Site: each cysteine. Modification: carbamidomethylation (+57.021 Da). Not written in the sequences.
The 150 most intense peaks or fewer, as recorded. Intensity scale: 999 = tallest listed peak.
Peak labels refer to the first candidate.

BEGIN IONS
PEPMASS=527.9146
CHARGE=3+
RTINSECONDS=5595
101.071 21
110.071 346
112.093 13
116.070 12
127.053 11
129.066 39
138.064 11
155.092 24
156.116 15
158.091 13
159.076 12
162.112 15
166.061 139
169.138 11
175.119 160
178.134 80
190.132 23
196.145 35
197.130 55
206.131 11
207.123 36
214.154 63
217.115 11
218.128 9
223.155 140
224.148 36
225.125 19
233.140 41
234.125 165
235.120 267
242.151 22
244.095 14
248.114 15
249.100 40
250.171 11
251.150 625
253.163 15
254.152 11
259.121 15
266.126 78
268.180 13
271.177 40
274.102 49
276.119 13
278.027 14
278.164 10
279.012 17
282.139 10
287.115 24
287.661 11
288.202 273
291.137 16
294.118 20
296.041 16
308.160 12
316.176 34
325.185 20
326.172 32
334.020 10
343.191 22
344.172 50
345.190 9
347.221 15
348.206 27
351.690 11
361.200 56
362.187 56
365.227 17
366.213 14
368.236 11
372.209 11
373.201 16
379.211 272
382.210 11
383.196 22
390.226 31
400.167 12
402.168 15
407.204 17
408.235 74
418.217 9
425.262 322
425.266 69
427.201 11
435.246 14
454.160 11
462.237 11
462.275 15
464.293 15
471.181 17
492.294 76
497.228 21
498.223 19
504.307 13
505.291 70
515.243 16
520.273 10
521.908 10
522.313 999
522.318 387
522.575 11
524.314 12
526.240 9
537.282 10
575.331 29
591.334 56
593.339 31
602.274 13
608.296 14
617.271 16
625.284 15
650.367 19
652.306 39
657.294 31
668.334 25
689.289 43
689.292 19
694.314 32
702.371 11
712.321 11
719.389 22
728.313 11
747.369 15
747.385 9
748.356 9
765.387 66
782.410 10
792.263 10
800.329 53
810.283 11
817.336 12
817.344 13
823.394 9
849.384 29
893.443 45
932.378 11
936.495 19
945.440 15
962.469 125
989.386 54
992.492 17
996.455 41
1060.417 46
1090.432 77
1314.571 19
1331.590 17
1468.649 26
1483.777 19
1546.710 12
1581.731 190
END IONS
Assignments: 175.119 y1+, 765.387 y6+, 383.196 y6++, 932.378 y7+, 1060.417 y8+, 159.076 b2+, 522.313 b5+, 650.367 b6+, 158.091 y1-NH3+, 747.369 y6-H2O+, 748.356 y6-NH3+, 962.469 y8-H3PO4+, 504.307 b5-H2O+, 719.389 b7-H3PO4+, 800.329 b7-NH3+, 521.908 precursor-H2O+++, 492.294 int(HLLQ), 101.071 Imm-Q, 110.071 Imm-H
Proposed sequence: TGHLLQS[Phospho]S[Phospho]LPRGR
Certainty: likely, 70%
Other candidates: T[Phospho]GHLLQSS[Phospho]LPRGR (long shot, 5%)
Neutral mass: 1580.722 Da

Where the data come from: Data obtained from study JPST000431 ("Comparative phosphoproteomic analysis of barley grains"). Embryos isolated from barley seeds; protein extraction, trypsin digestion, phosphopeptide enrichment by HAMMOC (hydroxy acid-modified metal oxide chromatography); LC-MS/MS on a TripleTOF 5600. Conditions of this sample: organism: Hordeum vulgare; material: seed embryo; extract: phosphopeptide enrichment (HAMMOC). The digesting enzyme was trypsin. Spectra were acquired on TripleTOF 5600.